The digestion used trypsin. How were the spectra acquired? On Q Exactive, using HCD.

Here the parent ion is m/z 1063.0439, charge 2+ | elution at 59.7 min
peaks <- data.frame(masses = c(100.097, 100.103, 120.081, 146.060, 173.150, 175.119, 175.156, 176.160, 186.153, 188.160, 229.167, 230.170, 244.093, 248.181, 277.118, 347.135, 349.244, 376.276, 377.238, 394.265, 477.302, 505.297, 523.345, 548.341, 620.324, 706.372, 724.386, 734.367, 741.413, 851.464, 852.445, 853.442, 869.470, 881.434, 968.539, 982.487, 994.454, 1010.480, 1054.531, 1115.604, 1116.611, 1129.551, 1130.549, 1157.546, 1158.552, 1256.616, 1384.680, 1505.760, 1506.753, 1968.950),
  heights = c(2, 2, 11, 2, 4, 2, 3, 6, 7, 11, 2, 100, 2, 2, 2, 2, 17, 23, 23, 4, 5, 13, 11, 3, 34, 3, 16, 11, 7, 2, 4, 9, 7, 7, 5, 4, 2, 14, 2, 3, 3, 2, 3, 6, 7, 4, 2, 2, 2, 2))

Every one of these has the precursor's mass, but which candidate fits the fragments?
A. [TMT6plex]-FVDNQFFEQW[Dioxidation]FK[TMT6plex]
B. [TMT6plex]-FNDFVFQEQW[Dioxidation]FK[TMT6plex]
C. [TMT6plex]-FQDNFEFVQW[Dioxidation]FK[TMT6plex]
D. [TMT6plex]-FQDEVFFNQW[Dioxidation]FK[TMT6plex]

C

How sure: 90%
Interpreted peaks:
120.081,imm F
230.170,cleaved tag
244.093,int QD
277.118,int FE
347.135,int QW[Dioxidation]
349.244,a1
376.276,y1
377.238,b1
477.302,a2
505.297,b2
523.345,y2
620.324,b3
706.372,a4
724.386,y3-NH3
734.367,b4
741.413,y3
851.464,y4-H2O
852.445,y4-NH3
853.442,a5
869.470,y4
881.434,b5
968.539,y5
982.487,a6
1010.480,b6
1054.531,precursor-NH3(2+)
1115.604,y6
1116.611,y6 isotope
1129.551,a7
1130.549,a7 isotope
1157.546,b7
1158.552,b7 isotope
1256.616,b8
1384.680,b9
1505.760,y9
1506.753,y9 isotope